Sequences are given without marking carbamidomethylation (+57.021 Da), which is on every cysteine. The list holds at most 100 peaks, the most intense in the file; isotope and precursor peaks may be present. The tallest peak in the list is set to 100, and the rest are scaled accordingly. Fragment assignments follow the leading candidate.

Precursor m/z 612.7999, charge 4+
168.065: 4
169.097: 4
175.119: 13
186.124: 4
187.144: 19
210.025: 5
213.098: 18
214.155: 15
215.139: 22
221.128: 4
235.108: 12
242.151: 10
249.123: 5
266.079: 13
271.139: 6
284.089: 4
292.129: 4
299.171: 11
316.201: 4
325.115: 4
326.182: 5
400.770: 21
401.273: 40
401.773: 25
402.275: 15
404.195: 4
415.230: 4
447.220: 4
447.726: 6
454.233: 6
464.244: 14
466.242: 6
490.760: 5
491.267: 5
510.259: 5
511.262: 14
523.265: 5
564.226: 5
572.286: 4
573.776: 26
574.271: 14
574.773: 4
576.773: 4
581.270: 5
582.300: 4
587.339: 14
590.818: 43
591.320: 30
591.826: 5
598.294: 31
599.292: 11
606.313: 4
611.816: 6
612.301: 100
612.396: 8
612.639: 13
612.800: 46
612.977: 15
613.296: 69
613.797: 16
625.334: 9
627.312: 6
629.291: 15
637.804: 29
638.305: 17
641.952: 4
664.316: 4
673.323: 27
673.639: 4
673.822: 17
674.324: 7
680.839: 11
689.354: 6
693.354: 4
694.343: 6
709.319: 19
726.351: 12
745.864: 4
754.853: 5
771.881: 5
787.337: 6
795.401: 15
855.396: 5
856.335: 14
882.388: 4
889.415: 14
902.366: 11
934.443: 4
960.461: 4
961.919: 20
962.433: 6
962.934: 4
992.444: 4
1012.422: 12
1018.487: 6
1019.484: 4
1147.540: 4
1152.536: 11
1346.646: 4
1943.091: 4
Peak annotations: y2 +HG = 213.098 | y3 +L = 326.182 | y5 +GQ = 511.262 | y6 +S = 598.294 | y7 +Q = 726.351 | y8 +Y = 889.415 | y9 +A = 960.461 | b2 +LT = 215.139 | b12++ = 680.839 | y6-NH3 = 581.270 | y7-NH3 = 709.319 | b14-NH3++ = 771.881 | a2 = 187.144 | precursor++++ = 612.800 | internal GQL = 299.171 | y6 M+1 = 599.292
Proposed peptide: LTPEKKEEGGYQQAYQSGQLHG (0.90)
Modified residues: none | Formula: C106H162N30O37 | Calculated monoisotopic mass: 2447.1717 Da | Error: -0.5 ppm | Intensity explained: 20% | Backbone bonds with an ion: 9 of 21 | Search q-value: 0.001 | Protein: T-complex protein 1 subunit alpha (NEMVEDRAFT_v1g109595, A7S924) | Location: 483-504 | Stretches of unproven order: L1-T2, P3-Q12, G18-Q19, H21-G22

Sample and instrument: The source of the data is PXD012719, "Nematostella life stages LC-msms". The origin of the sample is Nematostella vectensis. Peptides were generated by digestion with trypsin. The instrument was Q Exactive, and the fragmentation method was HCD.